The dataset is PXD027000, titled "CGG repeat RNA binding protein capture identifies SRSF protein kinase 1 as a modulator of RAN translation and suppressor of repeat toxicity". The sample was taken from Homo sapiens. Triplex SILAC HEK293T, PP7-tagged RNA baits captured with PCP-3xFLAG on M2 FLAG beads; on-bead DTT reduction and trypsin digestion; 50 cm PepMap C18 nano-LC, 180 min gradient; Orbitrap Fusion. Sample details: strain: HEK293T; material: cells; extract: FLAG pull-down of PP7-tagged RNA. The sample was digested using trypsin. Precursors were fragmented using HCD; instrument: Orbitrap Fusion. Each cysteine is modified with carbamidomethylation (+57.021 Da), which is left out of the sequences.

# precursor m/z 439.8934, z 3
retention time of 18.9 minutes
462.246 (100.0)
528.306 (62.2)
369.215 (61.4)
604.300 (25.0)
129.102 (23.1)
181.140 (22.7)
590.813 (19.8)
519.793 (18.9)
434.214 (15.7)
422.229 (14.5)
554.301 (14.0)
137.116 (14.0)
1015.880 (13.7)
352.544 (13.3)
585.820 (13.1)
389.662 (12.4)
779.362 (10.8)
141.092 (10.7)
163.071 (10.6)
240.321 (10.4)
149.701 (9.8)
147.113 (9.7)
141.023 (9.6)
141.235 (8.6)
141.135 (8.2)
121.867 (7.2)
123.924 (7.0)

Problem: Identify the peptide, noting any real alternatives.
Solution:
- M[Oxidation]DK[Label:2H(4)]GEHR[Label:13C(6)]QER[Label:13C(6)] (confidence 99%)

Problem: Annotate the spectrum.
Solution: 181.140 y_1, 369.215 y_5^2, 462.246 y_7^2, 519.793 y_8-NH3^2, 528.306 y_8^2, 585.820 y_9^2

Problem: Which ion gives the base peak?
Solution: m/z 462.246, ion y_7^2, the last 7 residues (GEHRQER), charge 2+.